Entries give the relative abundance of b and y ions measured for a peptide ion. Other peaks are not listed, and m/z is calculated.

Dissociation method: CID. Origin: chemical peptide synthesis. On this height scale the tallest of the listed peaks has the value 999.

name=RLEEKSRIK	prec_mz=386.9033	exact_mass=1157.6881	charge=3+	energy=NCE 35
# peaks
MZ=130.602|INT=50[y2^2+] MZ=147.113|INT=30[y1] MZ=252.169|INT=30[y4^2+] MZ=270.192|INT=50[b2] MZ=316.216|INT=70[y5^2+]
MZ=328.690|INT=30[b5^2+] MZ=372.206|INT=460[b6^2+] MZ=380.737|INT=999[y6^2+] MZ=399.235|INT=350[b3] MZ=450.257|INT=90[b7^2+]
MZ=501.801|INT=30[y8^2+] MZ=503.330|INT=160[y4] MZ=506.799|INT=80[b8^2+] MZ=528.278|INT=150[b4] MZ=631.425|INT=20[y5]
MZ=656.373|INT=20[b5]

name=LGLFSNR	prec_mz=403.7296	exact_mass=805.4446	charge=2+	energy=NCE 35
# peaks
MZ=171.113|INT=210[b2] MZ=175.119|INT=300[y1] MZ=262.135|INT=20[y4^2+] MZ=284.197|INT=390[b3] MZ=289.162|INT=90[y2]
MZ=318.677|INT=310[y5^2+] MZ=347.188|INT=30[y6^2+] MZ=376.194|INT=609[y3] MZ=431.265|INT=140[b4] MZ=518.297|INT=30[b5]
MZ=523.262|INT=999[y4] MZ=636.346|INT=350[y5] MZ=693.368|INT=330[y6]

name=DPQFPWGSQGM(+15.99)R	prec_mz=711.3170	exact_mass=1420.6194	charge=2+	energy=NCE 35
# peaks
MZ=341.146|INT=80[b3] MZ=379.176|INT=20[y3] MZ=467.714|INT=80[y8^2+] MZ=488.214|INT=320[b4] MZ=507.234|INT=20[y4]
MZ=541.248|INT=40[y9^2+] MZ=585.267|INT=30[b5] MZ=594.266|INT=30[y5] MZ=605.277|INT=80[y10^2+] MZ=651.288|INT=100[y6]
MZ=653.803|INT=160[y11^2+] MZ=771.346|INT=50[b6] MZ=828.367|INT=20[b7] MZ=837.367|INT=50[y7] MZ=915.400|INT=20[b8]
MZ=934.420|INT=999[y8] MZ=1043.458|INT=10[b9] MZ=1081.488|INT=160[y9] MZ=1247.515|INT=10[b11]